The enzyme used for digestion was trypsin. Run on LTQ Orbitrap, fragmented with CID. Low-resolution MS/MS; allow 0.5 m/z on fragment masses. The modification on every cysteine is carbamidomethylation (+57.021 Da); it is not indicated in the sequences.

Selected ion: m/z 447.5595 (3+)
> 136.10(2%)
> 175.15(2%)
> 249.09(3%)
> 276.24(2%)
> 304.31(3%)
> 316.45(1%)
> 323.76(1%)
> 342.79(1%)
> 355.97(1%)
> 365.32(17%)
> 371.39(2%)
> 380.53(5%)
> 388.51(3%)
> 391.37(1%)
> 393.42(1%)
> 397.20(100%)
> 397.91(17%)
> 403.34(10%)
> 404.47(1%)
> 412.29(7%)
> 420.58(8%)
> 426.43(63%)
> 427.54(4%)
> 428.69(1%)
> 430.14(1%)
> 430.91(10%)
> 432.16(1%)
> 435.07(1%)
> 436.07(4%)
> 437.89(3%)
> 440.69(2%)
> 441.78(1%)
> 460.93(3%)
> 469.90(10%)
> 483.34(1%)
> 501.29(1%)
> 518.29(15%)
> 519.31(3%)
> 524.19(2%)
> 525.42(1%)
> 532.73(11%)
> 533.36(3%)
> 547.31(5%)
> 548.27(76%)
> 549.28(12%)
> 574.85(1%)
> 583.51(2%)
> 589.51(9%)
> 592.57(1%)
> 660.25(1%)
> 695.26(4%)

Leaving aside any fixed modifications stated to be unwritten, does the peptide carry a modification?
Yes, record oxidation on M5.

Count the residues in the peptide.
Peptide length = 10 residues.

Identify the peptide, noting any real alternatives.
YLRDM(ox)KDVER
Reliability: very high, 99%
Lower-ranked matches: none in contention

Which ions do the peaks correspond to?
y6++ = 397.20; b4 = 548.27; y4 = 518.29; b4 M+1 = 549.28; y8++ = 532.73; y3 = 403.34; b7++ = 469.90; y9++ = 589.51; b6++ = 412.29; b5 = 695.26; b7-H2O++ = 460.93; y2 = 304.31; a2 = 249.09; y3 M+1 = 404.47

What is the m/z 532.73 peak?
The peak at m/z 532.73 is y8++: the last 8 residues (RDMKDVER), charge 2+.